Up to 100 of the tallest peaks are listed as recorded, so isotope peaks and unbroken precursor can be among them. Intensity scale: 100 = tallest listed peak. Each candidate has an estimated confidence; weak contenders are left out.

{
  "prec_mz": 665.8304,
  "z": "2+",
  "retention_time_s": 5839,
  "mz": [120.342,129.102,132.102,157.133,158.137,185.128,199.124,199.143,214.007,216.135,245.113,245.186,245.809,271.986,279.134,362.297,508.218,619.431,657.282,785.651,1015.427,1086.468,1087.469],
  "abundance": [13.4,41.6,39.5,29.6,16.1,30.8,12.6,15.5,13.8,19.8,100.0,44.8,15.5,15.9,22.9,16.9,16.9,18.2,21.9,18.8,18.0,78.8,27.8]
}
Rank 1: SKDPNDGTEAALL (0.90)
Modified residues: none | Chemical formula: C55H91N15O23 | Error: +3.8 ppm | Intensity explained: 41% | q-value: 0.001 | Source protein: DHAR class glutathione S-transferase (DHAR1, K9Y386) | Location: 181-193 | Taxon: Physcomitrium patens | Neutral mass: 1329.646 Da
Peak assignments: 1086.468 is b11 | 245.186 is y2 | 132.102 is y1 | 1087.469 is b11+i | 657.282 is b6 | 216.135 is b2 | 1015.427 is b10 | 508.218 is b10^2

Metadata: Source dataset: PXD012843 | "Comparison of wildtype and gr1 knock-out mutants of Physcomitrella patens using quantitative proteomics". Taxon: Physcomitrium patens. Sample details: material: protonema; treatment: low light; mixed genotypes: wild type background (plastid roGFP2 sensor line) and gr1 knockout. The digesting enzyme was trypsin. Acquisition: HCD on Q Exactive.